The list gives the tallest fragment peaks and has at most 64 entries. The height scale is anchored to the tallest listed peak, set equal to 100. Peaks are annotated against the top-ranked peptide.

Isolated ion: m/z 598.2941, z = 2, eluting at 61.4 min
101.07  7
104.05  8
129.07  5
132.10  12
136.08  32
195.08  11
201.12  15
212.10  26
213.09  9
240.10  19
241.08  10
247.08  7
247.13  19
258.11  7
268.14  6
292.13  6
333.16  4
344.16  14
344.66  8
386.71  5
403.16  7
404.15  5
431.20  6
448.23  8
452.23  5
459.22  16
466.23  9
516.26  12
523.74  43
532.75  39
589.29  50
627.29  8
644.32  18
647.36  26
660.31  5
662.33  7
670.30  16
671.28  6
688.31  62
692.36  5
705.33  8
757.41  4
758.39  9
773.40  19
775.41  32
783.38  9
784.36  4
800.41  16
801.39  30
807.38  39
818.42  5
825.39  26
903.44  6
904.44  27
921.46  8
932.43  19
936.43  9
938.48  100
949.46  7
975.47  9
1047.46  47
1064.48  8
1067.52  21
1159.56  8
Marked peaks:
132.10 y1
247.13 y2
647.36 y5
775.41 y6
938.48 y7
1067.52 y8
258.11 b2
705.33 b5
818.42 b6
949.46 b7
1064.48 b8
532.75 b8^2
757.41 y6-H2O
758.39 y6-NH3
240.10 b2-H2O
241.08 b2-NH3
403.16 b3-H2O
404.15 b3-NH3
688.31 b5-NH3
344.16 b5-H2O^2
344.66 b5-NH3^2
800.41 b6-H2O
801.39 b6-NH3
932.43 b7-NH3
466.23 b7-H2O^2
1047.46 b8-NH3
523.74 b8-H2O^2
101.07 a1
921.46 a7
589.29 precursor-H2O^2
247.08 int. MD
292.13 int. YQ
448.23 int. YQR
516.26 int. RLMD
104.05 imm M
136.08 imm Y
ID: QEYQRLMDI
Assignment confidence: 0.99
Modifications: none
Formula: C51H82N14O17S
Share of listed intensity explained: 69%
Protein: Keratin, type I cytoskeletal 19 (KRT19, P08727)
Protein positions: 361-369
Observed mass: 1194.574 Da

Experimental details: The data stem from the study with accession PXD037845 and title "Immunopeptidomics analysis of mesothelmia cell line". The material is from Homo sapiens. No protease step here; the peptides were measured undigested. Which instrument? Orbitrap Fusion.